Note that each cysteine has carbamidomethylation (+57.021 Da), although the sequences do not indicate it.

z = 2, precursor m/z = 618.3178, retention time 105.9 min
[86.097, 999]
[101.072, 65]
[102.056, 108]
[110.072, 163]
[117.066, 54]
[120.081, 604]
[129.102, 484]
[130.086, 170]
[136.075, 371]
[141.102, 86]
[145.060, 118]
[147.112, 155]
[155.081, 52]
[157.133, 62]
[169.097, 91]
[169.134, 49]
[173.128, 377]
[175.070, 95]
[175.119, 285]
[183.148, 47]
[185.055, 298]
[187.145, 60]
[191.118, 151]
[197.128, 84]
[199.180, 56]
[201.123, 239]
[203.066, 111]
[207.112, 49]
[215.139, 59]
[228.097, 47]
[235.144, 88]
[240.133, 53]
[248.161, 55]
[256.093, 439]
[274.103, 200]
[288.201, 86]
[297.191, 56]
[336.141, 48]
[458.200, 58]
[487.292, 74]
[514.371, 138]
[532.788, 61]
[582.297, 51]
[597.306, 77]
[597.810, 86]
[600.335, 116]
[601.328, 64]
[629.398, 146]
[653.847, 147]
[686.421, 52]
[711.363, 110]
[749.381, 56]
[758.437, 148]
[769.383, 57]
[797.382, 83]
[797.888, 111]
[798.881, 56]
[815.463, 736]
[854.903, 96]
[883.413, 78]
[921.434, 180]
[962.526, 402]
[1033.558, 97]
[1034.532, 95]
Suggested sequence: DSAFGEDIILR
ID confidence: 0.99
Formula: C54H86N14O19; Monoisotopic mass: 1234.6194 Da; Explained intensity: 49%; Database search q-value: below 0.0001; Source protein: DUF4263 domain-containing protein (BATR1942_00120, A0ABM5LSY5); Neutral mass: 1234.621 Da
Marked peaks:
[86.097, 999] "imm(L/I)"
[101.072, 65] "none"
[102.056, 108] "imm(E)"
[110.072, 163] "none"
[117.066, 54] "none"
[120.081, 604] "imm(F)"
[129.102, 484] "none"
[130.086, 170] "none"
[136.075, 371] "none"
[141.102, 86] "none"
[145.060, 118] "none"
[147.112, 155] "none"
[155.081, 52] "none"
[157.133, 62] "none"
[169.097, 91] "none"
[169.134, 49] "none"
[173.128, 377] "none"
[175.070, 95] "a2"
[175.119, 285] "y1"
[183.148, 47] "none"
[185.055, 298] "b2-18"
[187.145, 60] "none"
[191.118, 151] "none"
[197.128, 84] "none"
[199.180, 56] "none"
[201.123, 239] "none"
[203.066, 111] "b2"
[207.112, 49] "none"
[215.139, 59] "none"
[228.097, 47] "none"
[235.144, 88] "none"
[240.133, 53] "none"
[248.161, 55] "none"
[256.093, 439] "b3-18"
[274.103, 200] "b3"
[288.201, 86] "y2"
[297.191, 56] "none"
[336.141, 48] "none"
[458.200, 58] "none"
[487.292, 74] "none"
[514.371, 138] "y4"
[532.788, 61] "none"
[582.297, 51] "none"
[597.306, 77] "none"
[597.810, 86] "none"
[600.335, 116] "none"
[601.328, 64] "none"
[629.398, 146] "y5"
[653.847, 147] "none"
[686.421, 52] "none"
[711.363, 110] "none"
[749.381, 56] "none"
[758.437, 148] "y6"
[769.383, 57] "none"
[797.382, 83] "none"
[797.888, 111] "none"
[798.881, 56] "none"
[815.463, 736] "y7"
[854.903, 96] "none"
[883.413, 78] "none"
[921.434, 180] "none"
[962.526, 402] "y8"
[1033.558, 97] "y9"
[1034.532, 95] "none"

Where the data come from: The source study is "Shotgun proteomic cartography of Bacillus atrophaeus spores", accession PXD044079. Taxonomy: Bacillus atrophaeus ATCC 9372. Recorded for this sample: strain: ATCC 9372; material: spores; extract: SDS-PAGE single band, trypsin digest. Protease: trypsin. Which instrument? Q Exactive HF.